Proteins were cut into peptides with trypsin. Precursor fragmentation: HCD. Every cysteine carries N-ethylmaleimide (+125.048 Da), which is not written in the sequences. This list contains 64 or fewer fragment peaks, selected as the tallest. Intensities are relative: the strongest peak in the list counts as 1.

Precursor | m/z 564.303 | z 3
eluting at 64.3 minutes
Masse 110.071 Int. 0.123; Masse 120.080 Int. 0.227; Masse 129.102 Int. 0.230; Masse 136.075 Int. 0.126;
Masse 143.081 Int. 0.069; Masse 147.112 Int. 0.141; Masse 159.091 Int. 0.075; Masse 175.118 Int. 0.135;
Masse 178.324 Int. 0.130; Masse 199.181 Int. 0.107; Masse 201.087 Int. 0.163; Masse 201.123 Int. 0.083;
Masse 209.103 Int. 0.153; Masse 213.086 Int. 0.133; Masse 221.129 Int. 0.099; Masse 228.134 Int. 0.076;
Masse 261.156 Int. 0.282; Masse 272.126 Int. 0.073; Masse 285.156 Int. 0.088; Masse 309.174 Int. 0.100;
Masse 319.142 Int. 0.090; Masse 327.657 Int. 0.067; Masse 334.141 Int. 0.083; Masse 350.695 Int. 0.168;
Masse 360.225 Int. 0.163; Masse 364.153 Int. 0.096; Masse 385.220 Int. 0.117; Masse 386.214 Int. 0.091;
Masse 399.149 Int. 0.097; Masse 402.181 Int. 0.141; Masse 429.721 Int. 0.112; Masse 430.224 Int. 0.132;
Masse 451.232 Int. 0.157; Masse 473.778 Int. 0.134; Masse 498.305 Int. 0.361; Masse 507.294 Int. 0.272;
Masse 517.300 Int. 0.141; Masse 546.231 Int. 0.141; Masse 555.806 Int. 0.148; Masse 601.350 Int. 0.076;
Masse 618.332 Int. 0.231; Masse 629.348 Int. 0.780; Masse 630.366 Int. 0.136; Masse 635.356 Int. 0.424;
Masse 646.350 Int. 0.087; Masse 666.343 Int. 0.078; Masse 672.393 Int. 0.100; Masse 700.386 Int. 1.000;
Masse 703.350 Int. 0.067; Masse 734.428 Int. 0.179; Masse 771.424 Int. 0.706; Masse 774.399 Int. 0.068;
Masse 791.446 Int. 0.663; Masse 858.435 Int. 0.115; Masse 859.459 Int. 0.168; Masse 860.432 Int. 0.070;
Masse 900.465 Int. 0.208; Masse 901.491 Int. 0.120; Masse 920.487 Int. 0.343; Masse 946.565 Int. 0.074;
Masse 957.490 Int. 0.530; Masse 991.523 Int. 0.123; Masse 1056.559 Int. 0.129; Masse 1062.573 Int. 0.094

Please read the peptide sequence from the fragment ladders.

A precursor at m/z 564.303 with charge 3+ means a neutral mass of 1689.887 Da.

y ladder, starting at 19.018 for water plus a proton, read from the C-terminus:
y1 147.112: +128.094 = K
y2 261.156: +114.044 = N
y3 360.225: +99.069 = V
y4 507.294: +147.069 = F
y5 635.356: +128.062 = Q
y6 734.428: +99.072 = V
y7 791.446: +57.018 = G
y8 920.487: +129.041 = E
y9 991.523: +71.036 = A
y10 1062.573: +71.050 = A
From the last y ion to the whole peptide (MH+): 628.32 = an open gap

b series, N-terminal end first, starting from the mass of a proton (1.007):
b 385.220: +384.213 = an open gap
b 498.305: +113.085 = L/I
b 629.348: +131.043 = M
b 700.386: +71.038 = A
b 771.424: +71.038 = A
b 900.465: +129.041 = E
b 957.490: +57.025 = G
b 1056.559: +99.069 = V

These steps get as far as <gap 384.213>LMAAEGVQFVNK, leaving the gaps open. Read L as L or I.

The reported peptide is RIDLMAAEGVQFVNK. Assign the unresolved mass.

384.213 = RID (calculated 384.212)
The whole peptide comes to 1689.887 Da, against 1689.887 measured.

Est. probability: 0.99
Peak labels: b(6) = 700.386, b(5) = 629.348, b(7) = 771.424, y(7) = 791.446, b(9) = 957.490, y(5) = 635.356, b(4) = 498.305, y(8) = 920.487, y(2) = 261.156, y(4) = 507.294, y(5)-NH3 = 618.332, y(1)-H2O = 129.102, immonium F = 120.080, b(8) = 900.465, y(6) = 734.428, b(6)^2+ = 350.695, int(AE) = 201.087, y(3) = 360.225, y(1) = 147.112, b(10) = 1056.559, y(9) = 991.523, b(3) = 385.220, a(6) = 672.393, y(10) = 1062.573, b(7)^2+ = 386.214, int(GVQ) = 285.156, b(12)^2+ = 666.343, int(VQ) = 228.134, a(5) = 601.350, int(AAE) = 272.126, int(AA) = 143.081